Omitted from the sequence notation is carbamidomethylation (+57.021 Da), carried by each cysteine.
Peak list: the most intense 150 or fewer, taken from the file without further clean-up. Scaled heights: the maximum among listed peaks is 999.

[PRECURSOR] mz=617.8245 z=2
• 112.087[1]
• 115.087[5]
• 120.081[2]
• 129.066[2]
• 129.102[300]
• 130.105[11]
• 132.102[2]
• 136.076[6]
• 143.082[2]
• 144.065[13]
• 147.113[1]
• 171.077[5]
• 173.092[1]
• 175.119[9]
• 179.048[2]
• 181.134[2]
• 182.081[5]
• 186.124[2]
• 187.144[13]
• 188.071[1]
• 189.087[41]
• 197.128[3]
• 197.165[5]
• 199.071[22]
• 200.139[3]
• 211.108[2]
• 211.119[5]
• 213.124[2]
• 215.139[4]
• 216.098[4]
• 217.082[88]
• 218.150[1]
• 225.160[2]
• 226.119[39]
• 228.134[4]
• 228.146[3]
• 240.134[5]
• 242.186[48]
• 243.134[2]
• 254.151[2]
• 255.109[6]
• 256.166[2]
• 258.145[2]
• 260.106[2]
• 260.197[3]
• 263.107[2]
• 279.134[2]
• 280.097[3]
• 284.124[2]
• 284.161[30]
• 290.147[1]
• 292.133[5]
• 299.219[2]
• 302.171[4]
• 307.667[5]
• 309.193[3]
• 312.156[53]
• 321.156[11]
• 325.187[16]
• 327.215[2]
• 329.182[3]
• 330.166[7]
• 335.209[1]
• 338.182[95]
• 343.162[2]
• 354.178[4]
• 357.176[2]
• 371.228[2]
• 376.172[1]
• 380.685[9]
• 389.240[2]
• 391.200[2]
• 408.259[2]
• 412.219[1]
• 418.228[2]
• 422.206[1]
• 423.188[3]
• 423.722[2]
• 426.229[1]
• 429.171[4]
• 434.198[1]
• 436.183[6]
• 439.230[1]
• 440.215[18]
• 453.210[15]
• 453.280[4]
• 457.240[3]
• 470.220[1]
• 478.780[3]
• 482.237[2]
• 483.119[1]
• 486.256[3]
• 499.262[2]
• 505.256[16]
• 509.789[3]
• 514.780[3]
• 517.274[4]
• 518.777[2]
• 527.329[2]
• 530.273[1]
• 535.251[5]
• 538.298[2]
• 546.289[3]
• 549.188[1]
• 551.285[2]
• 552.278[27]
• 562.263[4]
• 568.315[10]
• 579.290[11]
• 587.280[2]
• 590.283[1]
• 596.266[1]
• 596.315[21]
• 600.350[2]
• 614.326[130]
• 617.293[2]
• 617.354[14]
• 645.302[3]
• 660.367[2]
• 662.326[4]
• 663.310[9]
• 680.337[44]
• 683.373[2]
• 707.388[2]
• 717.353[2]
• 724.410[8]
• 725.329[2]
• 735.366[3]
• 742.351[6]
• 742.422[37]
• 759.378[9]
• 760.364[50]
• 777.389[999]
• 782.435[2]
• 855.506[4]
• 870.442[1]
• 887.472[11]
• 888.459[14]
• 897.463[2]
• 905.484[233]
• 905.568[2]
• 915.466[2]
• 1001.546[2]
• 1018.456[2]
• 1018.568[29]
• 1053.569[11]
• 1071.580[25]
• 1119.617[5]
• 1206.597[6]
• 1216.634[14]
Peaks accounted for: y1 +Y = 182.081 | y2 +R = 338.182 | y3 +D = 453.210 | y4 +V = 552.278 | y5 +Q = 680.337 | y6 +P = 777.389 | y7 +K = 905.484 | y8 +I = 1018.568 | y8^2 = 509.789 | y9 +T = 1119.617 | b2 +DT = 217.082 | b3 +I = 330.166 | b6 +KPQ = 683.373 | b7 +V = 782.435 | b8 +D = 897.463 | b9 +R = 1053.569 | y2-NH3 = 321.156 | y3-NH3 = 436.183 | y4-NH3 = 535.251 | y5-H2O = 662.326 | y5-NH3 = 663.310 | y6-H2O = 759.378 | y6-NH3 = 760.364 | y6-NH3^2 = 380.685 | y7-H2O = 887.472 | y7-NH3 = 888.459 | y8-NH3 = 1001.546 | b2-H2O = 199.071 | b3-H2O = 312.156 | b9-NH3^2 = 518.777 | a2 = 189.087 | a3 = 302.171 | internal TI-CO = 187.144 | internal TI-H2O = 197.128 | internal QV-CO = 200.139 | internal TI = 215.139 | internal PQ = 226.119 | internal QV = 228.134 | internal IK = 242.186 | internal PQV = 325.187 | internal QVD = 343.162 | internal PQVD = 440.215 | internal KPQV = 453.280 | internal QVDR = 499.262 | internal PQVDR = 596.315 | imm. R-NH3 = 112.087 | imm. Y = 136.076
Candidate peptides:
1) DTIKPQVDRY (prob. 99%)
Modifications: none
Molecular formula: C54H87N15O18
Calculated mass: 1233.6354 Da
Precursor mass error: -0.7 ppm
Matched intensity: 70%
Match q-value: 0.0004

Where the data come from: The sample comes from Caenorhabditis elegans. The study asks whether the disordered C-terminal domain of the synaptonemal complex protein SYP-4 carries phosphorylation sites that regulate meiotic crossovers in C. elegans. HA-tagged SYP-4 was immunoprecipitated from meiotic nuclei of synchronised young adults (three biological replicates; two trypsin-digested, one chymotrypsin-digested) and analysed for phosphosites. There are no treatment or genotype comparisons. Conditions of this sample: strain: syp-4::ha(ie29); gfp::cosa-1(meIs8); genotype: HA-tagged SYP-4, GFP-tagged COSA-1; material: meiotic nuclei from germline; time: young adult (48 hours after L1); medium: peptone-enriched nematode growth medium with E. coli OP50; treatment: bait: anti-HA antibody (SYP-4::HA); extract: anti-HA immunoprecipitation, in-gel digestion. The peptides come from proteins digested with chymotrypsin.